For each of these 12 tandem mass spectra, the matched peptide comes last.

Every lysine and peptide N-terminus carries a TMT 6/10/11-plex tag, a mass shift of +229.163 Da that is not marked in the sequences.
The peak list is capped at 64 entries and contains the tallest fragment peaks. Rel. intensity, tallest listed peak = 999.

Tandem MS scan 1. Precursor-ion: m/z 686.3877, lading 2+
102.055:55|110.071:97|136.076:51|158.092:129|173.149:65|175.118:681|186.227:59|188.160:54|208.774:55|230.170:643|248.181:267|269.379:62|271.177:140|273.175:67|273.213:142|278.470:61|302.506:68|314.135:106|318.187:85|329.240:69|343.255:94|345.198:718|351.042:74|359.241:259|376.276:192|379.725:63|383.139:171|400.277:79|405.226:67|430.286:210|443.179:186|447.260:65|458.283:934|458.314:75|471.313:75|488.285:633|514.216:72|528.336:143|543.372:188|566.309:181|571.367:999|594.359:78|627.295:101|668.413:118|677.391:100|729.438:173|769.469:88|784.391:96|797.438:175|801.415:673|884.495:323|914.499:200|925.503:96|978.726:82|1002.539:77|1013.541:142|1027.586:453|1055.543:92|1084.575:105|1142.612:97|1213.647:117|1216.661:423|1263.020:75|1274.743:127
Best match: DLIPTDEALR (99%)
Mass error: +0.0 ppm
Backbone bonds with an ion: 9 of 9
From protein: Plectin (PLEC, A0A8I3N0L9)
Precursor neutral mass: 1370.761 Da
Fragment assignments: 175.118 = y1, 359.241 = y3, 488.285 = y4, 801.415 = y7, 914.499 = y8, 1027.586 = y9, 345.198 = b1, 458.283 = b2, 571.367 = b3, 668.413 = b4, 769.469 = b5, 884.495 = b6, 1013.541 = b7, 1084.575 = b8, 158.092 = y1-NH3, 271.177 = y2-NH3, 784.391 = y7-NH3, 430.286 = a2, 543.372 = a3, 677.391 = precursor-H2O 2+, 314.135 = int(PTD), 443.179 = int(PTDE), 514.216 = int(PTDEA), 102.055 = immonium E, 230.170 = tag ion

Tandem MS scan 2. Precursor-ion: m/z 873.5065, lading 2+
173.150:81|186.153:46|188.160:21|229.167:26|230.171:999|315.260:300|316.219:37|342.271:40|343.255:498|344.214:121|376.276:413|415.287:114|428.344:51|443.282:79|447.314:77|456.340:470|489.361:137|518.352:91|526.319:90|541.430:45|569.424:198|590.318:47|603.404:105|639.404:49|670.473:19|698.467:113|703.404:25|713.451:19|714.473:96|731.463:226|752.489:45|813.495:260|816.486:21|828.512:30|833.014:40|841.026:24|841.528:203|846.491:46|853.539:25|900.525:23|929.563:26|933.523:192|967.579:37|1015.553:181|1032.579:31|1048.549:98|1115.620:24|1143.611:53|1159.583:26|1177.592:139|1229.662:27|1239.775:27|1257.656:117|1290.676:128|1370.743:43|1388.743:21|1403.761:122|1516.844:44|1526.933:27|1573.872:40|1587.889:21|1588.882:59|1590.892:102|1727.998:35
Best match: ILIEDSDQNLK (99%)
Mass error: +0.5 ppm
Backbone bonds with an ion: 10 of 10
Precursor neutral mass: 1744.998 Da
Fragment assignments: 376.276 = y1, 489.361 = y2, 603.404 = y3, 731.463 = y4, 846.491 = y5, 933.523 = y6, 1048.549 = y7, 1177.592 = y8, 1290.676 = y9, 1403.761 = y10, 343.255 = b1, 456.340 = b2, 569.424 = b3, 698.467 = b4, 813.495 = b5, 900.525 = b6, 1015.553 = b7, 1143.611 = b8, 1257.656 = b9, 1370.743 = b10, 713.451 = y4-H2O, 1159.583 = y8-H2O, 315.260 = a1, 428.344 = a2, 541.430 = a3, 670.473 = a4, 1115.620 = a8, 1229.662 = a9, 230.171 = tag ion

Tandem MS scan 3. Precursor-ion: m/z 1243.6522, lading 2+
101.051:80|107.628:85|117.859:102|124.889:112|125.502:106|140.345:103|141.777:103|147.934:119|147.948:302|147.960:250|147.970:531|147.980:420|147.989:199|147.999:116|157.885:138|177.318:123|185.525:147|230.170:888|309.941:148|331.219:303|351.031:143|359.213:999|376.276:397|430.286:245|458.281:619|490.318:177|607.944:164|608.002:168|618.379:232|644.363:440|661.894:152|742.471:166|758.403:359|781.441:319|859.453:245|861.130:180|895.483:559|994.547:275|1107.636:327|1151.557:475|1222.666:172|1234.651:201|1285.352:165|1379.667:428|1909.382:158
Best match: EVWNTYELDLVNYQNK (99%)
Mass error: +0.1 ppm
Backbone bonds with an ion: 14 of 15
From protein: Cytoplasmic dynein 1 heavy chain 1 (DYNC1H1, A0A8C0S0J3)
Precursor neutral mass: 2485.290 Da
Fragment assignments: 376.276 = y1, 490.318 = y2, 618.379 = y3, 781.441 = y4, 895.483 = y5, 994.547 = y6, 1107.636 = y7, 1222.666 = y8, 359.213 = b1, 458.281 = b2, 644.363 = b3, 758.403 = b4, 859.453 = b5, 1151.557 = b7, 1379.667 = b9, 331.219 = a1, 430.286 = a2, 1234.651 = precursor-H2O 2+, 230.170 = tag ion

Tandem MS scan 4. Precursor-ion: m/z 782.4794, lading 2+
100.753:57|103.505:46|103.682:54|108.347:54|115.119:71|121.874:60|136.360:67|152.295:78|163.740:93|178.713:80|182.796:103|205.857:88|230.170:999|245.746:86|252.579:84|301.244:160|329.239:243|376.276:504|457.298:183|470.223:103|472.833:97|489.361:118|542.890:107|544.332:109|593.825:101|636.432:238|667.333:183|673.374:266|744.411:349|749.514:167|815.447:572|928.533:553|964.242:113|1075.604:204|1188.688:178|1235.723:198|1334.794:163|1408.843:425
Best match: VGASEAALFLK (99%)
Mass error: +0.3 ppm
Backbone bonds with an ion: 9 of 10
From protein: Epidermal growth factor receptor substrate 15-like 1 (EPS15L1, A0A8C0NY80)
Precursor neutral mass: 1562.944 Da
Fragment assignments: 376.276 = y1, 489.361 = y2, 636.432 = y3, 749.514 = y4, 1235.723 = y10, 329.239 = b1, 457.298 = b3, 544.332 = b4, 673.374 = b5, 744.411 = b6, 815.447 = b7, 928.533 = b8, 1075.604 = b9, 1188.688 = b10, 301.244 = a1, 230.170 = tag ion

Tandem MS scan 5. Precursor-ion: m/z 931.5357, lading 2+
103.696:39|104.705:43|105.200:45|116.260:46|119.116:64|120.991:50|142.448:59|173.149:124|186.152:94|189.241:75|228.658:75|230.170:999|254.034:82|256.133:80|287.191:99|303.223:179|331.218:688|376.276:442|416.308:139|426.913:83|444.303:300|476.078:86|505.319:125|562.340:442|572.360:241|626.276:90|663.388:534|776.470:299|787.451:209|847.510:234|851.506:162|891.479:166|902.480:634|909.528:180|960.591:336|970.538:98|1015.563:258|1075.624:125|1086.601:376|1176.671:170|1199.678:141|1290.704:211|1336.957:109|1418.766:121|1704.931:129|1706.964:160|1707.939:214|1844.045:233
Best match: TIQNTDLAITGEK (99%)
Mass error: +0.3 ppm
Backbone bonds with an ion: 12 of 12
Precursor neutral mass: 1861.057 Da
Fragment assignments: 376.276 = y1, 505.319 = y2, 562.340 = y3, 663.388 = y4, 776.470 = y5, 847.510 = y6, 960.591 = y7, 1075.624 = y8, 1176.671 = y9, 1290.704 = y10, 1418.766 = y11, 331.218 = b1, 444.303 = b2, 572.360 = b3, 787.451 = b5, 902.480 = b6, 1015.563 = b7, 1086.601 = b8, 1199.678 = b9, 303.223 = a1, 416.308 = a2, 230.170 = tag ion

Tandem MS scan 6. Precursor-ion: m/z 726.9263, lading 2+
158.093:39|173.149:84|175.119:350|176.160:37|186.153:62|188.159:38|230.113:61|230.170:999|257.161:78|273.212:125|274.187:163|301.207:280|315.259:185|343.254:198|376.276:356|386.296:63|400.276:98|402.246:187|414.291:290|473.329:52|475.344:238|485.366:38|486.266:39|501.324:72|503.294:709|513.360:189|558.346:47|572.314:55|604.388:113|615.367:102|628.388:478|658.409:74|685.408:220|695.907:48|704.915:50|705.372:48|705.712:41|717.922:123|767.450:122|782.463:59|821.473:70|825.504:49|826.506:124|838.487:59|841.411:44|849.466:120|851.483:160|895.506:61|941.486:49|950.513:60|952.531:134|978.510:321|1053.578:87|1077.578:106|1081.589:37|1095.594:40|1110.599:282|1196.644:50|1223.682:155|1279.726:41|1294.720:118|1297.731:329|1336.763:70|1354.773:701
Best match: LGTGGAYEVK (99%)
Mass error: -0.6 ppm
Backbone bonds with an ion: 9 of 9
Precursor neutral mass: 1451.838 Da
Fragment assignments: 376.276 = y1, 475.344 = y2, 604.388 = y3, 767.450 = y4, 838.487 = y5, 895.506 = y6, 952.531 = y7, 1053.578 = y8, 1110.599 = y9, 343.254 = b1, 400.276 = b2, 501.324 = b3, 558.346 = b4, 615.367 = b5, 849.466 = b7, 978.510 = b8, 1077.578 = b9, 315.259 = a1, 473.329 = a3, 821.473 = a7, 950.513 = a8, 717.922 = precursor-H2O 2+, 230.170 = tag ion

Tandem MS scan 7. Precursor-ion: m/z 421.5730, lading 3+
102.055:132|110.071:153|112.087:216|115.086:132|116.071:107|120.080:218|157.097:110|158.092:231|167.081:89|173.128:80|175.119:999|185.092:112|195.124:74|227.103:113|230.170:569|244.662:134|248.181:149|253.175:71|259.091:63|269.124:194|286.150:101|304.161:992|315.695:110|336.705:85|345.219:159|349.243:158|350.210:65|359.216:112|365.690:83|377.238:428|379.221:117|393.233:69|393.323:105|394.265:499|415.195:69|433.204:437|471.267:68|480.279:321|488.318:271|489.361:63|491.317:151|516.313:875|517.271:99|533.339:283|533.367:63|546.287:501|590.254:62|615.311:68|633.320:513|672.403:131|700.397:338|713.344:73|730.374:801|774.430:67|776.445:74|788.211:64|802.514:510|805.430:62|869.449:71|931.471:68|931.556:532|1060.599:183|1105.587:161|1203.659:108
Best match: FRPSLEER (99%)
Mass error: -0.8 ppm
Backbone bonds with an ion: 7 of 7
Precursor neutral mass: 1261.697 Da
Fragment assignments: 175.119 = y1, 304.161 = y2, 433.204 = y3, 546.287 = y4, 633.320 = y5, 730.374 = y6, 365.690 = y6 2+, 377.238 = b1, 533.339 = b2, 359.216 = b4 2+, 480.279 = b6 2+, 158.092 = y1-NH3, 286.150 = y2-H2O, 415.195 = y3-H2O, 615.311 = y5-H2O, 713.344 = y6-NH3, 869.449 = y7-NH3, 516.313 = b2-NH3, 700.397 = b4-NH3, 350.210 = b4-H2O 2+, 349.243 = a1, 157.097 = int(PS-CO), 167.081 = int(PS-H2O), 185.092 = int(PS), 259.091 = int(EE), 102.055 = immonium E, 112.087 = immonium R-NH3, 120.080 = immonium F, 230.170 = tag ion

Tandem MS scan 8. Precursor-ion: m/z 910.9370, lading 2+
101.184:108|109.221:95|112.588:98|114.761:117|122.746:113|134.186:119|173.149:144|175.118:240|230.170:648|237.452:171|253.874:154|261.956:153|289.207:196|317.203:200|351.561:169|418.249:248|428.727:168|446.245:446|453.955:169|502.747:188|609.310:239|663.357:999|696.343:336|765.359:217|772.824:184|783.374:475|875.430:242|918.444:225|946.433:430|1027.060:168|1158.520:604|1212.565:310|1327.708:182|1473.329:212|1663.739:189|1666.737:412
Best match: SEYSSYPDINFNR (99%)
Mass error: +0.8 ppm
Backbone bonds with an ion: 8 of 12
From protein: poly(ADP-ribose) glycohydrolase (PARG, A0A8C0P983)
Precursor neutral mass: 1819.859 Da
Fragment assignments: 175.118 = y1, 663.357 = y5, 875.430 = y7, 1212.565 = y10, 317.203 = b1, 446.245 = b2, 609.310 = b3, 696.343 = b4, 783.374 = b5, 946.433 = b6, 1158.520 = b8, 765.359 = b5-H2O, 289.207 = a1, 418.249 = a2, 918.444 = a6, 230.170 = tag ion

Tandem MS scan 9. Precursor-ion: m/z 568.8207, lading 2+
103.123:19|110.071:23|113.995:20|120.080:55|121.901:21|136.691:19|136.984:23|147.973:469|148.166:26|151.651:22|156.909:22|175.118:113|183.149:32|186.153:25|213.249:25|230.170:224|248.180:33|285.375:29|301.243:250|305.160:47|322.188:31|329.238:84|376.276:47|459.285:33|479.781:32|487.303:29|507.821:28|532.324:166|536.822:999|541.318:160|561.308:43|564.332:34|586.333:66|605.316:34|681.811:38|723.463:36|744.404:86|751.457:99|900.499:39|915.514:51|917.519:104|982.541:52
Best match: VM[+15.9949]EPLFR (95%)
Mass error: +0.5 ppm
Backbone bonds with an ion: 4 of 6
Precursor neutral mass: 1135.627 Da
Fragment assignments: 175.118 = y1, 322.188 = y2, 532.324 = y4, 329.238 = b1, 605.316 = b3, 305.160 = y2-NH3, 744.404 = y6-CH4SO, 541.318 = b3-CH4SO, 751.457 = b5-CH4SO, 301.243 = a1, 536.822 = precursor-CH4SO 2+, 120.080 = immonium F, 230.170 = tag ion

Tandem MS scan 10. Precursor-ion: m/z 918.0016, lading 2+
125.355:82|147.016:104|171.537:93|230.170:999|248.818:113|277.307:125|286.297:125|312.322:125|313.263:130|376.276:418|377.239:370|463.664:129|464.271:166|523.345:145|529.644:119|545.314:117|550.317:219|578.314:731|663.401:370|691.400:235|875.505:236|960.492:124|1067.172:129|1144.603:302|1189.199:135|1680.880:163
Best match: FSNLPGDLQEEK (99%)
Mass error: +0.4 ppm
Backbone bonds with an ion: 6 of 11
Precursor neutral mass: 1833.989 Da
Fragment assignments: 376.276 = y1, 875.505 = y5, 1144.603 = y8, 377.239 = b1, 464.271 = b2, 578.314 = b3, 691.400 = b4, 960.492 = b7, 550.317 = a3, 663.401 = a4, 230.170 = tag ion

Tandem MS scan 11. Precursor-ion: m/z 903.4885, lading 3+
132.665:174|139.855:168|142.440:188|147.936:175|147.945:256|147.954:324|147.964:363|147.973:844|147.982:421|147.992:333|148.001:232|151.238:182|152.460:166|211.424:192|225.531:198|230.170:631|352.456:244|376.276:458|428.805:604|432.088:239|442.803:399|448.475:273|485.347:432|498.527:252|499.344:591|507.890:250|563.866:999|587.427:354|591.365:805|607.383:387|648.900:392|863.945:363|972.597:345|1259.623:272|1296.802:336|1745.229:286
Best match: KSPLIESTANM[+15.9949]DNNQSQK (90%)
Mass error: +0.6 ppm
Backbone bonds with an ion: 7 of 17
From protein: Protein phosphatase 1 regulatory subunit (PPP1R12A, A0A8P0T912)
Precursor neutral mass: 2707.444 Da
Fragment assignments: 376.276 = y1, 591.365 = y3, 587.427 = b1, 442.803 = b4 2+, 499.344 = b5 2+, 563.866 = b6 2+, 607.383 = b7 2+, 1259.623 = y9-CH4SO, 1296.802 = b8-H2O, 648.900 = b8-H2O 2+, 230.170 = tag ion

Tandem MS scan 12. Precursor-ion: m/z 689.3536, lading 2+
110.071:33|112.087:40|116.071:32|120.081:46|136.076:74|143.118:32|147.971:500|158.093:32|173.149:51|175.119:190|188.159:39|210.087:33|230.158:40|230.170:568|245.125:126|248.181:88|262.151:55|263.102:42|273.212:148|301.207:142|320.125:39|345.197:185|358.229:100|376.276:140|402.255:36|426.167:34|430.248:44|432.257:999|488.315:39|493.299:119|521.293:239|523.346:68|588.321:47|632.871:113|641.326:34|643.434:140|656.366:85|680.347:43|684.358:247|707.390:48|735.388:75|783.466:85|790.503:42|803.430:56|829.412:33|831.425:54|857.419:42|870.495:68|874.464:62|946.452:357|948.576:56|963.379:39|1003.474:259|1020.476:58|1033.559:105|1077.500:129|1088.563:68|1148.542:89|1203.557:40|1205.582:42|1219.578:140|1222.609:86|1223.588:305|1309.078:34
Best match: AGYYFDGISR (99%)
Mass error: -0.1 ppm
Backbone bonds with an ion: 9 of 9
From protein: Fibulin-1 (FBLN1, A0A8P0P8W2)
Precursor neutral mass: 1376.693 Da
Fragment assignments: 175.119 = y1, 262.151 = y2, 432.257 = y4, 857.419 = y7, 1020.476 = y8, 1077.500 = y9, 301.207 = b1, 358.229 = b2, 521.293 = b3, 684.358 = b4, 831.425 = b5, 946.452 = b6, 1003.474 = b7, 158.093 = y1-NH3, 245.125 = y2-NH3, 273.212 = a1, 493.299 = a3, 803.430 = a5, 680.347 = precursor-H2O 2+, 263.102 = int(FD), 320.125 = int(FDG), 426.167 = int(YFD), 112.087 = immonium R-NH3, 120.081 = immonium F, 136.076 = immonium Y, 230.170 = tag ion

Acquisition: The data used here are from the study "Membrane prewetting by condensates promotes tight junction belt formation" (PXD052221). Sample organism: Canis lupus familiaris. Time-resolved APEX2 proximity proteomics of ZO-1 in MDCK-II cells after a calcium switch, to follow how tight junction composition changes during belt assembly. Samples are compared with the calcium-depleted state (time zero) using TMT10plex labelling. Protease used: trypsin. Recorded on Orbitrap Fusion Lumos.